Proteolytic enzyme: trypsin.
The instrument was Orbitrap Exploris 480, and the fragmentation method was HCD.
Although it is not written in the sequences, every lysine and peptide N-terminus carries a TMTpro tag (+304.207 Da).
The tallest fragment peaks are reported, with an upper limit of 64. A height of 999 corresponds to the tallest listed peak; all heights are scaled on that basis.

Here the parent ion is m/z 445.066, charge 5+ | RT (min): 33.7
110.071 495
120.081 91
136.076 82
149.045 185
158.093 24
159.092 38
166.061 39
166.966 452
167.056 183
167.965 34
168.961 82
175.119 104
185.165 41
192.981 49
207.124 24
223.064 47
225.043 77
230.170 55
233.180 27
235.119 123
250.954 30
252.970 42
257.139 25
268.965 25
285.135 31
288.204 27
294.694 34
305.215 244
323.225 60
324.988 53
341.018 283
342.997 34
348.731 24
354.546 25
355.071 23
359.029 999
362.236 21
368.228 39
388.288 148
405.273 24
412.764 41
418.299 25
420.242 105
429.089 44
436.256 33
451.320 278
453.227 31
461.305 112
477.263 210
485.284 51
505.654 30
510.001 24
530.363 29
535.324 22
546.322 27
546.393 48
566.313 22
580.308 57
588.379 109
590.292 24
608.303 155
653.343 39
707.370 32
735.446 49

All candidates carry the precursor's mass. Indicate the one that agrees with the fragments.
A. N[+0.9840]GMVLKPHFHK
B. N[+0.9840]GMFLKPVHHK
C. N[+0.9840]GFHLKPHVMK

The answer is A. b and y ions matched: 11 for A, 7 for B and 4 for C.

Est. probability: 0.99
Identified fragments: 110.071: imm. H, 120.081: imm. F, 294.694: y2²⁺, 305.215: cleaved tag, 368.228: y3²⁺, 420.242: b1, 451.320: y1, 477.263: b2, 485.284: y5²⁺, 505.654: y7³⁺, 580.308: a3, 588.379: y2, 590.292: b3-H2O, 608.303: b3, 707.370: b4, 735.446: y3